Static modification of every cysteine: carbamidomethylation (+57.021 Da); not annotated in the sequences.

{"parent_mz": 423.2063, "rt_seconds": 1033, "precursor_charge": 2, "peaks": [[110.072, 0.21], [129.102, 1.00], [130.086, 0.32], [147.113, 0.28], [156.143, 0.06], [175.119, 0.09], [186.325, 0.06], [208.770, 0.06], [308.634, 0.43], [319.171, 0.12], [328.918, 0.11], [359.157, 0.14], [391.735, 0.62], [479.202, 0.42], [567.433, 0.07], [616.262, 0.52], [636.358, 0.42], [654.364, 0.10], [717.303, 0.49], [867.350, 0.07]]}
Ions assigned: y1 175.119 | y3 319.171 | y4 479.202 | y5 616.262 | y5++ 308.634 | y6 717.303 | y6++ 359.157 | H immonium 110.072
Peptide: KTHCSGR (confidence 99%)
Modifications: only the fixed ones
Monoisotopic mass: 844.3974 Da
Error: +0.8 ppm
Intensity explained: 43%
Cleavages seen: 5 of 6
Protein: U1 small nuclear ribonucleoprotein C (SNRPC, P09234)
Protein positions: 22-28
Taxon: Homo sapiens

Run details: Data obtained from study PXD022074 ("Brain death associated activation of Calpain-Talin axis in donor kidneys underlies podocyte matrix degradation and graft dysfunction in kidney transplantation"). Material from Homo sapiens was analysed. The sample: run type: fraction series; material: kidney cortex biopsy, pooled; fraction: gel slice 21. Protein cleavage by trypsin. These spectra were measured on Q Exactive HF.